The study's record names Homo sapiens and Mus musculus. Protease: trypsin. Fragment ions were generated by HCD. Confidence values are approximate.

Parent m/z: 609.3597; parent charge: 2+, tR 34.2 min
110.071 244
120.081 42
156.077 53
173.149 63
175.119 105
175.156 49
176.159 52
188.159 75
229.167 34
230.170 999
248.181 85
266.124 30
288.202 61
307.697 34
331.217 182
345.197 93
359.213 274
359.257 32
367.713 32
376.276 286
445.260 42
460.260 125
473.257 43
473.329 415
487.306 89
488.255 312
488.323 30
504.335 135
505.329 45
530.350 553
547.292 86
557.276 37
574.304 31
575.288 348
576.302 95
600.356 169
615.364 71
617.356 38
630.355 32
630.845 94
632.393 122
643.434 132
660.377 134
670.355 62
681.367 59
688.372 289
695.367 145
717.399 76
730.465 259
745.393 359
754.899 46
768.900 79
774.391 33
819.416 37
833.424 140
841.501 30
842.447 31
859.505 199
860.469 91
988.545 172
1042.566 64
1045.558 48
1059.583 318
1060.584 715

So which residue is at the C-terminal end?
Lysine, symbol K.

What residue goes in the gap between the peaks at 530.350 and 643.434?
Gap 113.084: leucine or isoleucine (L/I), residue mass 113.084.

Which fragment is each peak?
230.17 → tag ion
530.35 → y3+
473.33 → y2+
745.39 → b5+
575.29 → b3+
488.26 → b2+
688.37 → b4+
376.28 → y1+
359.21 → b1+
730.47 → y5+
859.51 → y6+
331.22 → a1+
600.36 → p-H2O++
660.38 → a4+
643.43 → y4+
460.26 → a2+
547.29 → a3+
717.40 → a5+
670.36 → b4-H2O+
557.28 → b3-H2O+
842.45 → b6+
841.50 → y6-H2O+

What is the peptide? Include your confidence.
(tmt)-EESLGPK(tmt)
Confidence in the match: 99%

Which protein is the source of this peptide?
Exosome complex component RRP42 (EXOSC7, Q15024, Homo sapiens), residues 277 to 283 (other genes whose proteins hold it: 1).

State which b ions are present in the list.
b1, b2, b3, b4, b5 and b6.

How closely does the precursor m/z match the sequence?
The deviation from the calculated m/z of 609.3607 is -1.7 ppm.